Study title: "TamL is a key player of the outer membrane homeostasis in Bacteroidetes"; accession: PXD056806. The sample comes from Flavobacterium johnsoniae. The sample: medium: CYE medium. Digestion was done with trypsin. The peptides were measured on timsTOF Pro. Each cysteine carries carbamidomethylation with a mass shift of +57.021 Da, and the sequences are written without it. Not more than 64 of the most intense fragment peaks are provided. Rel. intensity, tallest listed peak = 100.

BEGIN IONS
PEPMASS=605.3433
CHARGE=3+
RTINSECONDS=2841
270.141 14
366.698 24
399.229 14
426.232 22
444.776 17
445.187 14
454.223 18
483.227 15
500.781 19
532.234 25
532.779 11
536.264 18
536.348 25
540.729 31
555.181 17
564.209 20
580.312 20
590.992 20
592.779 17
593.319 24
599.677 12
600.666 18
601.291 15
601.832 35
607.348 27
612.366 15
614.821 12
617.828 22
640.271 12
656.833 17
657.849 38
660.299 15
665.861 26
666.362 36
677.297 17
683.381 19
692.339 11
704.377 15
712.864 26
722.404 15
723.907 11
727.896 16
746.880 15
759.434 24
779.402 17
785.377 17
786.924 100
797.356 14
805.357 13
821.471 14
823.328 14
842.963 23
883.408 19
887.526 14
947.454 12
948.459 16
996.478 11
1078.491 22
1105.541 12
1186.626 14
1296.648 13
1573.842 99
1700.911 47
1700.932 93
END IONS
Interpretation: IKEIQNNSHLTYLLK
Match probability: 99%
PTMs: none | Elemental formula: C82H136N22O24 | Calculated monoisotopic mass: 1813.0098 Da | Explained intensity: 31% | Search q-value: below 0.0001 | Source protein: Uncharacterized protein (Fjoh_3605, A5FDV1)
Explained peaks: y4 536.348, y7 +HLT 887.526, y10^2 +NNS 601.832, y11^2 +Q 665.861, y12^2 +I 722.404, y13^2 +E 786.924, y14 +K 1700.932, b5 612.366, b9^2 532.779, y10-17^2 593.319, b10-18^2 580.312, b12-17^2 712.864, prec-17^3 599.677, y11^2 iso1 666.362